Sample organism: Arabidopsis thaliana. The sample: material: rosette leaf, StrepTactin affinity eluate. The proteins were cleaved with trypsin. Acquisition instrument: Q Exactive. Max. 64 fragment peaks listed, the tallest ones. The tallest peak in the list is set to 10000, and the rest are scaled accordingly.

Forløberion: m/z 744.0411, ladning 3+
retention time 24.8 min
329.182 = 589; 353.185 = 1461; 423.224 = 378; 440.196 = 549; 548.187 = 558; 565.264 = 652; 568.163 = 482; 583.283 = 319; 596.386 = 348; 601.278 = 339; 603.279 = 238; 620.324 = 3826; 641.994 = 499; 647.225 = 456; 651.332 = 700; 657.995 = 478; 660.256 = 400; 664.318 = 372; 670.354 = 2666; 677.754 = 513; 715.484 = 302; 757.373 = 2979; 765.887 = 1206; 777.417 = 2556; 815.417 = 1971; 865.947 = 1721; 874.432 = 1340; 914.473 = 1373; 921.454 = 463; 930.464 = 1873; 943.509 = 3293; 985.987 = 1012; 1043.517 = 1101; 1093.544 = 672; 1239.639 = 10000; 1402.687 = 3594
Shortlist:
1. ELQETVQYPVEHPEKFEK (secure, 99%)
Modifications: none
Elemental formula: C101H152N24O33
Theoretical neutral mass: 2229.0954 Da
Mass error: +2.7 ppm
Matched intensity: 71%
Backbone bonds with an ion: 10 of 17
Observed mass: 2229.101 Da
Residues whose order the peaks leave open: E1-Q3, P9-V10, P13-K15, F16-K18
Peak assignments: 1239.639 is y10 | 620.324 is y10++ | 1402.687 is y11 | 757.373 is y12-NH3++ | 777.417 is y6 | 815.417 is y13++ | 930.464 is y15++ | 865.947 is y14++ | 353.185 is b3-H2O | 914.473 is y7 | 765.887 is y12++ | 1043.517 is y8 | 985.987 is y16-NH3++ | 329.182 is internal TVQ | 921.454 is y15-H2O++ | 423.224 is y3 | 601.278 is b5